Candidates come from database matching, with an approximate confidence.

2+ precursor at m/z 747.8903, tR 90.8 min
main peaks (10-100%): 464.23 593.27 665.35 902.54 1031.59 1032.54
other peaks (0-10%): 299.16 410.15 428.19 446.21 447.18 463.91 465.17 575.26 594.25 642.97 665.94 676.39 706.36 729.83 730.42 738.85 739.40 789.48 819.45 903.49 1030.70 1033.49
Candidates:
* (+304.21)-QNELLEPNSF [90%]
Modified residues: a TMTpro tag on the N-terminus
Calculated mass: 1493.7687 Da
Error: -1.7 ppm
Share of listed intensity explained: 85%
Bond coverage: 4 of 9
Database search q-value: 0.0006
Protein: ETS-related transcription factor Elf-1 (ELF1, P32519)
Organism: Homo sapiens
Measured neutral mass: 1493.766 Da
Fragment ions:
464.23  y4
593.27  y5
706.36  y6
819.45  y7
676.39  b3
789.48  b4
902.54  b5
1031.59  b6
446.21  y4-H2O
447.18  y4-NH3
575.26  y5-H2O
738.85  precursor-H2O^2
465.17  y4+i
594.25  y5+i
903.49  b5+i
1032.54  b6+i

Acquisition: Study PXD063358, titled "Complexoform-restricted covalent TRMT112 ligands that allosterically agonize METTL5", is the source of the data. Sample species: Homo sapiens. The sample: strain: Ramos; material: cells; extract: streptavidin enrichment of probe-labelled proteins (protein-directed ABPP); method: TMT multiplex, MS3, Orbitrap; multiplexed conditions: DMSO or competitors FWG-1A, FWG-1B, FWG-2A, FWG-2B (50 µM, 3 h) followed by alkyne probes FWG-3A, FWG-3B, FWG-4A, FWG-4B (10 µM, 1 h); fraction: 04. Protease: trypsin. MS2 fragmentation method: CID. Expect fragment mass errors of up to 0.5 m/z.